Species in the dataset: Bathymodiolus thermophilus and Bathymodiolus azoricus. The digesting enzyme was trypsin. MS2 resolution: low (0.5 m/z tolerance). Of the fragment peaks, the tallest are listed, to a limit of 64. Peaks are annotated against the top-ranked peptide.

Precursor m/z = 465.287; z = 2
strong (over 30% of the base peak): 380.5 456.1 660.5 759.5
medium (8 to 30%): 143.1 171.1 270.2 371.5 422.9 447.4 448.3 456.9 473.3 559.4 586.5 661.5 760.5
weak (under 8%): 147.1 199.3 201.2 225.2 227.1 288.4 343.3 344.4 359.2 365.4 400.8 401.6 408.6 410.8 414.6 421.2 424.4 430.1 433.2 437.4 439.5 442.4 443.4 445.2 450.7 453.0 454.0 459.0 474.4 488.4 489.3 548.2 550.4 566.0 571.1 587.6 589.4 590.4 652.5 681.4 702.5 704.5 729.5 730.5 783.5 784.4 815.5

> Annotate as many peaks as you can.
a2: 143.1
y1: 147.1
b2: 171.1
b3: 270.2
a4: 343.3
y7-18^2 or b4: 371.5
y7^2: 380.5
b5-18: 424.4
b5: 442.4
prec-18^2: 456.1
y4: 488.4
y5: 559.4
y6: 660.5
y6 M+1: 661.5
y7: 759.5
y7 M+1: 760.5
b8: 783.5
b8 M+1: 784.4

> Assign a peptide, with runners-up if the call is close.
{"AVVTAELVK": "high"}

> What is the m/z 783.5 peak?
Identity of m/z 783.5: b8 - the first 8 residues (AVVTAELV), charge 1+.

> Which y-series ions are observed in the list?
y1, y4, y5, y6 and y7.

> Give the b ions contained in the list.
b2, b3, b5 and b8.

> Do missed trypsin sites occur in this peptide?
No, none.